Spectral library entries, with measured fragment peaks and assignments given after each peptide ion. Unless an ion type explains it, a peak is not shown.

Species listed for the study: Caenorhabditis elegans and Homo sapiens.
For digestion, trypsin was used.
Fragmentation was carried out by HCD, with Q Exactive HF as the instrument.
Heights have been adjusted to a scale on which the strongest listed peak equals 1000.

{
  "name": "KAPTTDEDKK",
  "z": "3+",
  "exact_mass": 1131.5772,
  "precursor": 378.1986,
  "msms": [[84.044, 78, "Imm-E-H2O"], [84.081, 1000, "Imm-K-NH3"], [88.039, 126, "Imm-D"], [101.108, 29, "a1"], [102.055, 49, "Imm-E"], [129.102, 792, "y1-H2O"], [130.086, 203, "y1-NH3"], [147.113, 353, "y1"], [183.113, 58, "b2-NH3"], [257.197, 31, "y2-H2O"], [275.208, 114, "y2"], [380.228, 42, "b4-H2O"], [390.236, 37, "y3"], [519.278, 51, "y4"], [634.301, 92, "y5"], [735.354, 34, "y6"]]
}
Confidence in the match: almost certain, 99%